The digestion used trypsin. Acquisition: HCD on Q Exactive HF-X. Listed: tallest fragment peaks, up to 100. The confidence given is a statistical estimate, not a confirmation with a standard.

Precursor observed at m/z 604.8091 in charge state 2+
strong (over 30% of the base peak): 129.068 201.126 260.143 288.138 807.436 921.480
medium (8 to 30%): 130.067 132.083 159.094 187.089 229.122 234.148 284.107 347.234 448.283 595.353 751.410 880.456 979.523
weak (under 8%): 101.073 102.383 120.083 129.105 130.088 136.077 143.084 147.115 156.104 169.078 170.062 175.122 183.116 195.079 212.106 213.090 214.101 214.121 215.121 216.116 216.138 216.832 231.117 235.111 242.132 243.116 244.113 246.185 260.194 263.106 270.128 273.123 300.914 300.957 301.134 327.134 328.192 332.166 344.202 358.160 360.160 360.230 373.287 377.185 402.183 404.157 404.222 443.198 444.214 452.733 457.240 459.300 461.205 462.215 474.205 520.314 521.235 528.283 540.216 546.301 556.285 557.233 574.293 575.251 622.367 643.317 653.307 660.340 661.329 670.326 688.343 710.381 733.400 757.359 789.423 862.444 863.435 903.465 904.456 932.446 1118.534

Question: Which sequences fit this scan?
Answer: TWNPDFTISK (99%)

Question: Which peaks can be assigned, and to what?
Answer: 147.115 = y(1), 234.148 = y(2), 347.234 = y(3), 448.283 = y(4), 595.353 = y(5), 710.381 = y(6), 807.436 = y(7), 404.222 = y(7)++, 921.480 = y(8), 288.138 = b(2), 402.183 = b(3), 129.105 = y(1)-H2O, 130.088 = y(1)-NH3, 216.138 = y(2)-H2O, 789.423 = y(7)-H2O, 903.465 = y(8)-H2O, 904.456 = y(8)-NH3, 452.733 = y(8)-NH3++, 270.128 = b(2)-H2O, 260.143 = a(2), 183.116 = internal IS-H2O, 201.126 = internal IS, 212.106 = internal NP, 213.090 = internal PD, 235.111 = internal DF-CO, 263.106 = internal DF, 301.134 = internal WN, 327.134 = internal NPD, 360.160 = internal PDF, 474.205 = internal NPDF, 574.293 = internal PDFTI, 661.329 = internal PDFTIS, 120.083 = immonium F, 159.094 = immonium W
Probable co-eluting peptide: DIVEEYVNVK/2 at m/z 604.32, with 229.122 = b(2), 246.185 = y(2), 328.192 = b(3), 360.230 = y(3), 457.240 = b(4), 459.300 = y(4), 622.367 = y(5), 751.410 = y(6), 880.456 = y(7), 979.523 = y(8)